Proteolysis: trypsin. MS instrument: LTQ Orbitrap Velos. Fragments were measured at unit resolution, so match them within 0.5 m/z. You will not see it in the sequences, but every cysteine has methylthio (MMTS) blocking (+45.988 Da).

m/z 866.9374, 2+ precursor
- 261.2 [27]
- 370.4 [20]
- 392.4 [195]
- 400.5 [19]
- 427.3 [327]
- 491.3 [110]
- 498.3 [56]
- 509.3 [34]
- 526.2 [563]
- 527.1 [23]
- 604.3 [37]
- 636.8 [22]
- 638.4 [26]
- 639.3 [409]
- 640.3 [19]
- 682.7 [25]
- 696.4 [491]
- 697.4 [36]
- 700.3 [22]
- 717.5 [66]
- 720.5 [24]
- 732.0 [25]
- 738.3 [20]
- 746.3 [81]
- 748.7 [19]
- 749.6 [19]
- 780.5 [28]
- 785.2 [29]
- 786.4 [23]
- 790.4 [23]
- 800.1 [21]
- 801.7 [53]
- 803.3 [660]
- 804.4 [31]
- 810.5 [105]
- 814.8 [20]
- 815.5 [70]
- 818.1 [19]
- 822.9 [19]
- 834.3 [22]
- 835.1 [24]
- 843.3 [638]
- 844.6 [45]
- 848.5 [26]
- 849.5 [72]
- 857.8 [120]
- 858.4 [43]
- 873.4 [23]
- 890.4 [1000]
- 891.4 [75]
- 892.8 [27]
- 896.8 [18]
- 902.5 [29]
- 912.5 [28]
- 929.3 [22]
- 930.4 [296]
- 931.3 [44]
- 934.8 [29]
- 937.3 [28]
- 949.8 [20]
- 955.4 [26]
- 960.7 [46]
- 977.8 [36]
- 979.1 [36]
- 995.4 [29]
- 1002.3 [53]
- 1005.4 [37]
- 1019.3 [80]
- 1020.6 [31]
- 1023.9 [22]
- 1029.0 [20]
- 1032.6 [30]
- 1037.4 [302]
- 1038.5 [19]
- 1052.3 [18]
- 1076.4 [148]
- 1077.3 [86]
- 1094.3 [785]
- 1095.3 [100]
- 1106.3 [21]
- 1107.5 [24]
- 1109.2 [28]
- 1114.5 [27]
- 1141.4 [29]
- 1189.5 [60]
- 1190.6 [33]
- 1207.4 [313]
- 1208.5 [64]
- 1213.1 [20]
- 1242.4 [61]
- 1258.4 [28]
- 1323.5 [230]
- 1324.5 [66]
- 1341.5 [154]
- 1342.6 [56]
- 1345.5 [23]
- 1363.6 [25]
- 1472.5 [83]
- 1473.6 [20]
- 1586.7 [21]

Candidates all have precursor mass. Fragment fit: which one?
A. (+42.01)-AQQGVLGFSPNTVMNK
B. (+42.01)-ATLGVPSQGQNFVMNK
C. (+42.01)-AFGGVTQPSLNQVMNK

A, (+42.01)-AQQGVLGFSPNTVMNK. Per candidate, the matched b and y ions number 25 for A, 11 for B and 10 for C.

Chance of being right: 0.99
Ions assigned: y2 +NK = 261.2, y3 +M = 392.4, y4 +V = 491.3, y7 +PNT = 803.3, y8 +S = 890.4, y9 +F = 1037.4, y10 +G = 1094.3, y11 +L = 1207.4, y11^2+ = 604.3, y13 +GV = 1363.6, y14^2+ +Q = 746.3, y15^2+ +Q = 810.5, b4 = 427.3, b5 +V = 526.2, b6 +L = 639.3, b7 +G = 696.4, b8 +F = 843.3, b9 +S = 930.4, b11 +PN = 1141.4, b13 +TV = 1341.5, b14 +M = 1472.5, b15 +N = 1586.7, y7-H2O = 785.2, y8-NH3 = 873.4, y9-H2O = 1019.3, y10-H2O = 1076.4, y11-H2O = 1189.5, y13-H2O = 1345.5, b5-NH3 = 509.3, b9-H2O = 912.5, b13-H2O = 1323.5, a5 = 498.3, prec-H2O^2+ = 857.8, b5 13C = 527.1, b6 13C = 640.3, b7 13C = 697.4, y7 13C = 804.4, y8 13C = 891.4, b9 13C = 931.3, y9 13C = 1038.5, y10-H2O 13C = 1077.3, y10 13C = 1095.3, y11 13C = 1208.5, b13 13C = 1342.6